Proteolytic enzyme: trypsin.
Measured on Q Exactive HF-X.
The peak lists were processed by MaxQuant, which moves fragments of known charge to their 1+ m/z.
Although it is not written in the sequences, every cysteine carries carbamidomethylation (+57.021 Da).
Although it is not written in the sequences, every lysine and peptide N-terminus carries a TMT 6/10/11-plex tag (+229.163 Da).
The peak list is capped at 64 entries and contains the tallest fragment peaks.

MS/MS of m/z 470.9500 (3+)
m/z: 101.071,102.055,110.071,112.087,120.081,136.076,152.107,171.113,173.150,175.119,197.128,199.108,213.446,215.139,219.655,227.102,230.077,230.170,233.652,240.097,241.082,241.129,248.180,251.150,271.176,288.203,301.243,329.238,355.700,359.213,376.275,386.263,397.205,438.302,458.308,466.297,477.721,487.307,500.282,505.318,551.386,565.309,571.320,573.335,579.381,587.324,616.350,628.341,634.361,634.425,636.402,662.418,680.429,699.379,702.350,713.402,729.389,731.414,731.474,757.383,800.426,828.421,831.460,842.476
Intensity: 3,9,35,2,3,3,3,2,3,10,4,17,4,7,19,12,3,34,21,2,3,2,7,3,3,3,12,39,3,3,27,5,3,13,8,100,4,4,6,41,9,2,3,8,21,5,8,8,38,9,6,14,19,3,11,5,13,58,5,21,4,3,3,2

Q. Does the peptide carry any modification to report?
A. Negative.

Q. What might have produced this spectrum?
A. VHLTPEEK
Reliability: 99%

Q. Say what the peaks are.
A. y1 = 376.275 | y2 = 505.318 | y3 = 634.361 | y4 = 731.414 | b1 = 329.238 | b2 = 466.297 | b2++ = 233.652 | b3 = 579.381 | b4 = 680.429 | y2-H2O = 487.307 | y3-H2O = 616.350 | y4-H2O = 713.402 | b4-H2O = 662.418 | a1 = 301.243 | a2 = 438.302 | a3 = 551.386 | TP-CO internal = 171.113 | LT-H2O internal = 197.128 | TP internal = 199.108 | LT internal = 215.139 | PE internal = 227.102 | HL internal = 251.150 | immonium E = 102.055 | immonium H = 110.071 | cleaved tag = 230.170

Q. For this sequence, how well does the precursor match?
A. The m/z calculates to 470.9501, so the error is -0.2 ppm.